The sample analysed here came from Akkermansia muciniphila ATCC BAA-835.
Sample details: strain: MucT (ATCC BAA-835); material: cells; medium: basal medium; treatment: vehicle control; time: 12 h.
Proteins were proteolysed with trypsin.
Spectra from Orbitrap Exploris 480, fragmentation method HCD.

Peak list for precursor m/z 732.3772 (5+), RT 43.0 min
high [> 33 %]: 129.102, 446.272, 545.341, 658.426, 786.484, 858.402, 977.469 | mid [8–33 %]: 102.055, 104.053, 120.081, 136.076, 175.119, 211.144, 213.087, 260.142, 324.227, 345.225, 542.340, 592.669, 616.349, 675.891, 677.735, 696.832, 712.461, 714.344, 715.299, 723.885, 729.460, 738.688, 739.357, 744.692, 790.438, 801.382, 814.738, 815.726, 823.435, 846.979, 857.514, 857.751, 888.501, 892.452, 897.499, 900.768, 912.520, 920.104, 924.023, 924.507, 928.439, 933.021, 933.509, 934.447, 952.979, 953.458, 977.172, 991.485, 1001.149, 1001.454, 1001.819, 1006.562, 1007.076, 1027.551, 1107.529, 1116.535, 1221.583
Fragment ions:
y1: 175.119
y3: 345.225
y4: 446.272
y5: 545.341
y6: 658.426
y7: 729.460
y8: 786.484
y9: 857.514
b2: 260.142
b18^2: 1116.535
b18^3: 744.692
b20^2: 1221.583
b20^3: 814.738
b21^3: 857.751
b22^3: 900.768
b23^3: 934.447
b18-H2O^2: 1107.529
int(PL): 211.144
int(DP): 213.087
imm(E): 102.055
imm(M): 104.053
imm(F): 120.081
imm(Y): 136.076
Proposed sequence: MKLDYVDIFYAHRHDPETPLEETAGALVTAVR
Confidence: 90%
Formula: C164H253N43O50S
Cleavages seen: 13 of 31
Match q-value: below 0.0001
Protein: Aldo/keto reductase (Amuc_1527, B2ULG1)
Position in protein: 127-158
Stretches of unproven order: M1-K2, L3-T18, P19-L20, A30-V31